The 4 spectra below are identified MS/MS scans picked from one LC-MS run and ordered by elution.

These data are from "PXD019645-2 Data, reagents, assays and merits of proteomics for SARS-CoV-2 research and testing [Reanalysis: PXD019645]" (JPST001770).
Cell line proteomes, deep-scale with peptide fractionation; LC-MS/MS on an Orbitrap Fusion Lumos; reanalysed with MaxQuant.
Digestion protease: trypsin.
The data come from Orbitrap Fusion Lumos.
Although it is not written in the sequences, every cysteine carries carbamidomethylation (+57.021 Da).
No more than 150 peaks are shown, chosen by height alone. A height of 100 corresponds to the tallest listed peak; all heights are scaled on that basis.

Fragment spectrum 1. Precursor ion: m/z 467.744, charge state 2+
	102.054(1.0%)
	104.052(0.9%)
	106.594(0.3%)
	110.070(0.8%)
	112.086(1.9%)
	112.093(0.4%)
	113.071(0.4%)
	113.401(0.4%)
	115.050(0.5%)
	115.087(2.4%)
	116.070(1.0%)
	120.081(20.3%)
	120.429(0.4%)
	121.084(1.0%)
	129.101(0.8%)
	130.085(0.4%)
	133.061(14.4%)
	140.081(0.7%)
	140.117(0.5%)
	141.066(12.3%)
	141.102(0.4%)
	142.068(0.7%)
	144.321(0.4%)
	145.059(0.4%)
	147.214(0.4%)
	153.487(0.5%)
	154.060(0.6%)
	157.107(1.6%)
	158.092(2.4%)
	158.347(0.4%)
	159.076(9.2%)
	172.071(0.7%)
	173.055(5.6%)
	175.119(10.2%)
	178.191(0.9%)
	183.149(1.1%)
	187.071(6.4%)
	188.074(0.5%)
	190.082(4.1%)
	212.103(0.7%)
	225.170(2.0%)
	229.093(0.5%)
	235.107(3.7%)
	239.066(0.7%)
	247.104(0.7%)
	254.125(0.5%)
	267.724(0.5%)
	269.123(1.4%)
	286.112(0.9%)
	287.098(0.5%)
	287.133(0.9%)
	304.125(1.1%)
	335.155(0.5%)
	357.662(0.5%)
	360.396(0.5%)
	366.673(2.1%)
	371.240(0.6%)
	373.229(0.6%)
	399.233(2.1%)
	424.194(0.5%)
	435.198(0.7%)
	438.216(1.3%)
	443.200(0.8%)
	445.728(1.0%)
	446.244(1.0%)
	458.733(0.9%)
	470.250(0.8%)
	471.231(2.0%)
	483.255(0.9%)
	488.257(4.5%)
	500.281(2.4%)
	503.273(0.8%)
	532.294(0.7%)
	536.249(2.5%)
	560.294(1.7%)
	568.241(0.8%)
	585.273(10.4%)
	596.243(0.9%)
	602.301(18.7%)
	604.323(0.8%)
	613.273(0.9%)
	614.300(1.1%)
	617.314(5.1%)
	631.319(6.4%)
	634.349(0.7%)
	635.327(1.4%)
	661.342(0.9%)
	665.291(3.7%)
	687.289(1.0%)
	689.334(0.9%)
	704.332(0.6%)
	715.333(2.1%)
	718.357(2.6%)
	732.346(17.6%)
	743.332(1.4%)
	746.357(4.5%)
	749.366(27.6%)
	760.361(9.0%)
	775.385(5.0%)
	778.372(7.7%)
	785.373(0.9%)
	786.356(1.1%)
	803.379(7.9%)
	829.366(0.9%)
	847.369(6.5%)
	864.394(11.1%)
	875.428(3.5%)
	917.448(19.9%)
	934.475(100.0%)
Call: RLETMER (prob. 90%)
Modified residues: none
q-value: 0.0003
Assignments:
E immonium 102.054
M immonium 104.052
R-NH3 immonium 112.086
y1-H2O 157.107
y1-NH3 158.092
y1 175.119
y2-NH3 287.133
a3 371.240
b3 399.233
y3 435.198
parent-H2O 2+ 458.733
b4-NH3 483.255
b4 500.281
y4 536.249
b5-NH3 614.300
b5 631.319
y5 665.291
b6-NH3 743.332
b6 760.361
y6 778.372
parent 934.475

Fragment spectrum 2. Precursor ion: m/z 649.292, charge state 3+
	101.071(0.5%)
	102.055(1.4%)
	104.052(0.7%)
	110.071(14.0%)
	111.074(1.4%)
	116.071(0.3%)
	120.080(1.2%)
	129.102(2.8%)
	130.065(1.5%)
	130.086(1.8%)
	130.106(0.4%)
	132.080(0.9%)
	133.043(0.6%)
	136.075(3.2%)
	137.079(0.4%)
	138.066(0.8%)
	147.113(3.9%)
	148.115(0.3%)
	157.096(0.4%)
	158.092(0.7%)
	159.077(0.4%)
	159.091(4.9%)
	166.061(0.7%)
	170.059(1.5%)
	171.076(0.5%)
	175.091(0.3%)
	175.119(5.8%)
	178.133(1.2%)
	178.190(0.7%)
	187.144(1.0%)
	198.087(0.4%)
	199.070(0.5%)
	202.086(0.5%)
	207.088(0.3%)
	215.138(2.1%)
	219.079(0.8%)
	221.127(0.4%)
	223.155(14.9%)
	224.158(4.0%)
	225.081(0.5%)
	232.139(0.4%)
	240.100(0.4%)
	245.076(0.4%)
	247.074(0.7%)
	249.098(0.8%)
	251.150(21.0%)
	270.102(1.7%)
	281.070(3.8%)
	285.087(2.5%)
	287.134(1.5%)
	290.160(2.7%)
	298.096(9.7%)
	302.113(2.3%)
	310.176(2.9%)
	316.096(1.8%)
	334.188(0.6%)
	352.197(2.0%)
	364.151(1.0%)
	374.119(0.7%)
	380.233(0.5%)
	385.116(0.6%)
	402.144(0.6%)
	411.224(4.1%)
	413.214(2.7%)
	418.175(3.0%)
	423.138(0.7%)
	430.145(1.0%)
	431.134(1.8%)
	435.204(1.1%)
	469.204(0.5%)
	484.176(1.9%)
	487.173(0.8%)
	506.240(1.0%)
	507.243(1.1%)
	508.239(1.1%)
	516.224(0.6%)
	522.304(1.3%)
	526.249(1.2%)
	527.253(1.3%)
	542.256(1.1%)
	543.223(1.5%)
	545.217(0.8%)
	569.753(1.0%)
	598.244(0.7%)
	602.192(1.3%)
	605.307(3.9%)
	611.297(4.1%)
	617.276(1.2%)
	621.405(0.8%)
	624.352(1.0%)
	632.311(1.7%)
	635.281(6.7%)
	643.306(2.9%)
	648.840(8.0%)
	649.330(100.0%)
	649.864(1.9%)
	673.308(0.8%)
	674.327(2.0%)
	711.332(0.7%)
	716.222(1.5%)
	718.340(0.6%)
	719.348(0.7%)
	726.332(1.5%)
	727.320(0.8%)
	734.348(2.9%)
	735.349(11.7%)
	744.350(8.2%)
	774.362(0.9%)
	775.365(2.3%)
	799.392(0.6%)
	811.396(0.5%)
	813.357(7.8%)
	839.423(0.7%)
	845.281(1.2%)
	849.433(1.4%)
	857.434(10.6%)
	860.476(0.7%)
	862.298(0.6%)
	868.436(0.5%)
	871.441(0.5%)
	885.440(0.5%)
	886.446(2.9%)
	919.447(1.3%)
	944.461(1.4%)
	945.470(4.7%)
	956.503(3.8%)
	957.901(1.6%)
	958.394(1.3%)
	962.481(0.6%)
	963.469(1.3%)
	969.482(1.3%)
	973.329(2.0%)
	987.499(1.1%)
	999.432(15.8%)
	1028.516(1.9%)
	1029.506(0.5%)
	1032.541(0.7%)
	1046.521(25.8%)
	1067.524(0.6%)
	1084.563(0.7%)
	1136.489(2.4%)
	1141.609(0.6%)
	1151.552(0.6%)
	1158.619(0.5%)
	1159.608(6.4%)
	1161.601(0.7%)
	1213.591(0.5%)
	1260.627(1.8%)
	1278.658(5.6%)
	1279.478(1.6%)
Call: WDMADNEQVLTTEHEK (prob. 99%)
Modified residues: none
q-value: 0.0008
Assignments:
Q immonium 101.071
E immonium 102.055
M immonium 104.052
H immonium 110.071
H immonium isotope 111.074
y1-H2O 129.102
y1-NH3 130.086
y1-H2O isotope 130.106
y1 147.113
y1 isotope 148.115
W immonium 159.091
b2 302.113
y3 413.214
internal TTEH 469.204
y4 542.256
y5 643.306
y6-NH3 727.320
y6 744.350
y7-H2O 839.423
b7-NH3 845.281
y7 857.434
b7 862.298
y8 956.503
b8-NH3 973.329
y9 1084.563

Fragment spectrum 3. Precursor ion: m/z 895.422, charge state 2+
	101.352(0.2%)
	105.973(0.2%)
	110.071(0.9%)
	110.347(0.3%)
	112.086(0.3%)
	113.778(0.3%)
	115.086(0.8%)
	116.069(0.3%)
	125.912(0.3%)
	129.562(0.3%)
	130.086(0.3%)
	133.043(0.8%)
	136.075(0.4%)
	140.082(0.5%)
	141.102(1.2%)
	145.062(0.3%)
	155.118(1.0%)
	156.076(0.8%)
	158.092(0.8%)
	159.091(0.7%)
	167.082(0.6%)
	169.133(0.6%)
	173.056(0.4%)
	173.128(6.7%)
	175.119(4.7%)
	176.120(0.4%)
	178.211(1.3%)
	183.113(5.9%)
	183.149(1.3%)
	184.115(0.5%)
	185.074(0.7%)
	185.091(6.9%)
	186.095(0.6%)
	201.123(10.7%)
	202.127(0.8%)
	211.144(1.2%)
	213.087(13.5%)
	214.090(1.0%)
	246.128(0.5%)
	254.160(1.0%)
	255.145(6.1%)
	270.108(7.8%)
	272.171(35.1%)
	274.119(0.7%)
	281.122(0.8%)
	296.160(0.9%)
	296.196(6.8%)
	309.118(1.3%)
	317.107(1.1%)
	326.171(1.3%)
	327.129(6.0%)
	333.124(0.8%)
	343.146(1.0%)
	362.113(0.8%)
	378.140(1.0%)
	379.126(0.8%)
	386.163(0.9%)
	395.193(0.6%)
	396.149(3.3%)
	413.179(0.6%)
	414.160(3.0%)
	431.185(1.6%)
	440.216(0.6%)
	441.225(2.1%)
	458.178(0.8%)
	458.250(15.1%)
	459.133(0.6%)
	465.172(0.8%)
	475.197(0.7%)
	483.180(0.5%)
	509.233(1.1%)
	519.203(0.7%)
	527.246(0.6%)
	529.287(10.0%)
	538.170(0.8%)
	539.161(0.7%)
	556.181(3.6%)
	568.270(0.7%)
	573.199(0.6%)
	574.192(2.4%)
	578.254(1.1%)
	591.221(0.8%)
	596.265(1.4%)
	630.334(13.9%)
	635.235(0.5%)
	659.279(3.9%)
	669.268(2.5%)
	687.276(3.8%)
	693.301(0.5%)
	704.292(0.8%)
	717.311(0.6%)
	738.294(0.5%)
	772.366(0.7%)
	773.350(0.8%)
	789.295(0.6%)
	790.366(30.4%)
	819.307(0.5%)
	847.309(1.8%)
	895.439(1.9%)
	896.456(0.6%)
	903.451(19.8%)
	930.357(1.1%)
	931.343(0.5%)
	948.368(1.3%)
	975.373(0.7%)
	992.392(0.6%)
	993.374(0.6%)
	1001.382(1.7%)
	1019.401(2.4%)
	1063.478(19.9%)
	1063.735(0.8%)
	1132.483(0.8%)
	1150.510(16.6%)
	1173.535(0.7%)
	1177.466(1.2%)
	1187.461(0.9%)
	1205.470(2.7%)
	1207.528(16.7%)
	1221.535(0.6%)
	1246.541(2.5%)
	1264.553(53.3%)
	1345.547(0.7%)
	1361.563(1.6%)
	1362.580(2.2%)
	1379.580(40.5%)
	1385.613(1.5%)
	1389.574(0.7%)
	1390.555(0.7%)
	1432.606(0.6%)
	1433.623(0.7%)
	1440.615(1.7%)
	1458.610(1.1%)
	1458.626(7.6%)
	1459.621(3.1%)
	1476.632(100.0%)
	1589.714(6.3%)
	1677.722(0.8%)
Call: ISLPDGGSCLCTAWPR (prob. 99%)
Modified residues: only the fixed ones
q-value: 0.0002
Assignments:
R-NH3 immonium 112.086
C(cam) immonium 133.043
internal GS 145.062
y1-NH3 158.092
W immonium 159.091
internal DG 173.056
a2 173.128
y1 175.119
y1 isotope 176.120
b2-H2O 183.113
internal LP-CO 183.149
b2-H2O isotope 184.115
internal PD-CO 185.091
internal PD-CO isotope 186.095
b2 201.123
b2 isotope 202.127
internal LP 211.144
internal PD 213.087
internal PD isotope 214.090
internal CL-CO 246.128
y2-H2O 254.160
y2-NH3 255.145
internal PDG 270.108
y2 272.171
internal CL 274.119
b3-H2O 296.196
internal DGGS 317.107
internal LPD 326.171
internal PDGG 327.129
internal CTA 333.124
internal GGSC 362.113
internal PDGGS 414.160
y3-NH3 441.225
y3 458.250
internal CTAW 519.203
y4 529.287
internal PDGGSC 574.192
y5 630.334
y6 790.366
y7 903.451
y8 1063.478
y9 1150.510
y10 1207.528
y11-H2O 1246.541
y11 1264.553
y12-H2O 1361.563
y12 1379.580
y13-H2O 1458.626
y13-H2O isotope 1459.621
y13 1476.632
y14 1589.714

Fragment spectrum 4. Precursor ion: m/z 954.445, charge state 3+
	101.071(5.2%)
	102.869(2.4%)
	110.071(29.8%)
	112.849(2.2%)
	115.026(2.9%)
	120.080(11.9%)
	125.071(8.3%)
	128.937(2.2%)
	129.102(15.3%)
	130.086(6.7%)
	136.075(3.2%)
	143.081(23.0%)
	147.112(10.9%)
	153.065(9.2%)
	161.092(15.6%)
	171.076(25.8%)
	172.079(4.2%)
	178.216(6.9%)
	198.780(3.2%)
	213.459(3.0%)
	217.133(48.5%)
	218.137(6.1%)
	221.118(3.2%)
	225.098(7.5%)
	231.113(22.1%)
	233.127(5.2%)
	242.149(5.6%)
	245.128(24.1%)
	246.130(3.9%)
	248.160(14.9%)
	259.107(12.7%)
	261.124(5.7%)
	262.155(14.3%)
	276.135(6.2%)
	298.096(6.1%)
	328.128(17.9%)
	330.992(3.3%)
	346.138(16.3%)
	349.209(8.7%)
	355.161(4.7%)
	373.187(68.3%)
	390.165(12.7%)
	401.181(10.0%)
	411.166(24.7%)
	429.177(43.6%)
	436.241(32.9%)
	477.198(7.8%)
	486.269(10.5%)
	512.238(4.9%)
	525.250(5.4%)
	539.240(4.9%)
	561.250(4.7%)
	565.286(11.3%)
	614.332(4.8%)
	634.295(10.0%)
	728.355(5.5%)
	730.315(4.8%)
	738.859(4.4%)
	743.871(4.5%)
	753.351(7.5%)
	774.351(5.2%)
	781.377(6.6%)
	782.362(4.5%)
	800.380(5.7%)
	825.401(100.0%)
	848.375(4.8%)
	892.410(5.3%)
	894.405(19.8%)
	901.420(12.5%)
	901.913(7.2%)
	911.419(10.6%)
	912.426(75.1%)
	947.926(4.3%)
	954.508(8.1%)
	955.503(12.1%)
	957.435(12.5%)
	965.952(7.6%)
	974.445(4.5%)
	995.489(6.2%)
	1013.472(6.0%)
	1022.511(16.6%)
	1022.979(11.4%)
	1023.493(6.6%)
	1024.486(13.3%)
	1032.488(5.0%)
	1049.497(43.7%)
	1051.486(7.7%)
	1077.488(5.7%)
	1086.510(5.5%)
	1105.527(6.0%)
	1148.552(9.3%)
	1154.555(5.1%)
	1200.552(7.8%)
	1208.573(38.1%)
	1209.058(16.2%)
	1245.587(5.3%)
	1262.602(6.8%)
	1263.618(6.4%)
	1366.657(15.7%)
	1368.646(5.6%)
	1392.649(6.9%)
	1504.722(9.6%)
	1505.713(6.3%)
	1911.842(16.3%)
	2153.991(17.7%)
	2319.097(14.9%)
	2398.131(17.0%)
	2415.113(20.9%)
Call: [-17.0265]-QFSTPFQLQCHLENVHSPYESTTK (prob. 99%)
Modified residues: cyclisation to pyroglutamate on the N-terminus
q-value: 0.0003
Assignments:
Q immonium 101.071
H immonium 110.071
F immonium 120.080
y1-H2O 129.102
y1-NH3 130.086
Y immonium 136.075
y1 147.112
internal PF-CO 217.133
internal PF-CO isotope 218.137
internal HS 225.098
a2 231.113
internal PY-CO 233.127
internal QL 242.149
internal PF 245.128
internal PF isotope 246.130
y2 248.160
b2 259.107
internal PY 261.124
internal FQ 276.135
internal CH 298.096
b3-H2O 328.128
b3 346.138
y3 349.209
internal PFQ 373.187
internal PYE 390.165
b4-H2O 429.177
y4 436.241
internal SPYE 477.198
internal PFQL 486.269
y9 2+ 525.250
internal LQCH 539.240
y5 565.286
internal PFQLQ 614.332
y6 728.355
y13-H2O 2+ 743.871
b13 2+ 800.380
y7 825.401
b14-H2O 2+ 848.375
y15-H2O 2+ 892.410
y8-H2O 894.405
y15 2+ 901.420
y8 912.426
y17-NH3 2+ 1013.472
y9 1049.497
y18-NH3 2+ 1077.488
y10 1148.552
y11-NH3 1245.587
y11 1262.602
y23-H2O 2+ 1366.657
y13 1504.722
y13 isotope 1505.713
y16-H2O 1911.842
y18-NH3 2153.991
y20-NH3 2398.131
y20 2415.113